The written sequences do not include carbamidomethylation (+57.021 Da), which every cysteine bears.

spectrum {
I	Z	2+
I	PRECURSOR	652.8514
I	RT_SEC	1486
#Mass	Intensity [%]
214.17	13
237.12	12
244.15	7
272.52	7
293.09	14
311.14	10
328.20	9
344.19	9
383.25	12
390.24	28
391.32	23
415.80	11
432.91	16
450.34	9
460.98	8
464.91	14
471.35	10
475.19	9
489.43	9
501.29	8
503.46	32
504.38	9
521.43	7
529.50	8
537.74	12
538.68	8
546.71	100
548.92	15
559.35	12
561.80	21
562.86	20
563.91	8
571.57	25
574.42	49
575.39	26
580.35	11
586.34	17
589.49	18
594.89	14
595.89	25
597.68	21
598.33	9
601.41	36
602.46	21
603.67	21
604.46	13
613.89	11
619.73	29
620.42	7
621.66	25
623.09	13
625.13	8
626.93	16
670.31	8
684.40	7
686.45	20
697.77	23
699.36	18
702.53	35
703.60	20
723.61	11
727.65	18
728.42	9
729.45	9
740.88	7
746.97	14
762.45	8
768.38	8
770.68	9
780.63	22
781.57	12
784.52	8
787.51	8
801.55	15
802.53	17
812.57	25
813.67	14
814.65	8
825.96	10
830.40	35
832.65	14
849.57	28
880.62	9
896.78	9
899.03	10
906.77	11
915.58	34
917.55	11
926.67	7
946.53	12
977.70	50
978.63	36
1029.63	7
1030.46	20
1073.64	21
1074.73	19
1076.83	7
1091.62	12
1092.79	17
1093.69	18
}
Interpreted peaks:
390.24  y3+ +NEK
503.46  y4+ +I
574.42  y5+ +A
702.53  y6+ +K
830.40  y7+ +Q
977.70  y8+ +F
1091.62  y9+ +N
546.71  y9++
214.17  b2+ +NV
328.20  b3+ +N
475.19  b4+ +F
802.53  b7+ +QKA
915.58  b8+ +I
1029.63  b9+ +N
684.40  y6-H2O+
311.14  b3-NH3+
586.34  b5-NH3+
784.52  b7-H2O+
504.38  y4+ isotope
703.60  y6+ isotope
978.63  y8+ isotope
Proposed peptides:
* NVNFQKAINEK (almost certain)
Modifications: none; Theoretical neutral mass: 1303.6884 Da; Precursor error: -0.2 ppm; Share of listed intensity explained: 32%; Bonds covered: 8 of 10; Neutral mass: 1303.688 Da; Order not shown by the fragments: N1-V2, E10-K11

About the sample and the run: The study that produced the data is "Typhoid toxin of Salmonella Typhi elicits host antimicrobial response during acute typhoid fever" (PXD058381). Origin (species): Homo sapiens. Conditions of this sample: material: blood plasma, immunodepleted of 14 abundant proteins. The protein sample was treated with trypsin for digestion. Peptides were fragmented with CID and the spectra were recorded on LTQ Orbitrap Elite. Fragments were measured at unit resolution, so match them within 0.5 m/z.